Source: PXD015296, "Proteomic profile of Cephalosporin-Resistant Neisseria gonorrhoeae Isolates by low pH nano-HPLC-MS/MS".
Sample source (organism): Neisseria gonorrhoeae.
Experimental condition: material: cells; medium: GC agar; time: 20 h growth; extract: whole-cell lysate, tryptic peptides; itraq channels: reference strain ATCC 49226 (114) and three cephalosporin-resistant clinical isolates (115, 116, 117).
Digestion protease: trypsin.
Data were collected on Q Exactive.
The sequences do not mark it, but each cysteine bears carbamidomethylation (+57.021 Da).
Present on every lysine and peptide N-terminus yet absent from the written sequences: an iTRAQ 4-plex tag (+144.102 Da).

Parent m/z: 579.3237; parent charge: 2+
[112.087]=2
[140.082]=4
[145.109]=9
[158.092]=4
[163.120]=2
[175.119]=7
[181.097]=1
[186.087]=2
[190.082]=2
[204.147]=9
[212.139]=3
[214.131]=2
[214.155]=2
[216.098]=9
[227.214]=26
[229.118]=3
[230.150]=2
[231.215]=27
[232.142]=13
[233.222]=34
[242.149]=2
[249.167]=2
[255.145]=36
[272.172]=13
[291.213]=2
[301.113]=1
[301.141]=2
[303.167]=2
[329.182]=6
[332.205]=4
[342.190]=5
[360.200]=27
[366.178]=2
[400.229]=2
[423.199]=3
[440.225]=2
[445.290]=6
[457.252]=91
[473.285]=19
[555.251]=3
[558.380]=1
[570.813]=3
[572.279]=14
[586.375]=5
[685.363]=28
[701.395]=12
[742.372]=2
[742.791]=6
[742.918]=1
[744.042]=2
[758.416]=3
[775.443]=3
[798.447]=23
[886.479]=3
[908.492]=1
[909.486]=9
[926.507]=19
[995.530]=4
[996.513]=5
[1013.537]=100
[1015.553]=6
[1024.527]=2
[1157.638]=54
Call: SQILDGQPR (firm, 99%)
Mods: only the fixed ones | Formula: C46[13C]3H84N15[15N]O16 | Precursor error: +0.5 ppm | Share of listed intensity explained: 62% | Backbone bonds with an ion: 8 of 8 | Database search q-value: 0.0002
Fragment ions:
175.119 y1 +R
272.172 y2 +P
400.229 y3 +Q
457.252 y4 +G
572.279 y5 +D
685.363 y6 +L
798.447 y7 +I
926.507 y8 +Q
232.142 b1 +S
360.200 b2 +Q
473.285 b3 +I
701.395 b5 +LD
758.416 b6 +G
886.479 b7 +Q
158.092 y1-NH3
255.145 y2-NH3
440.225 y4-NH3
555.251 y5-NH3
908.492 y8-H2O
909.486 y8-NH3
342.190 b2-H2O
204.147 a1
332.205 a2
445.290 a3
570.813 p-NH3 2+
1157.638 p
186.087 internal-GQ
214.155 internal-QI-CO
229.118 internal-LD
242.149 internal-QI
301.113 internal-DGQ
112.087 immonium R-NH3
145.109 intact tag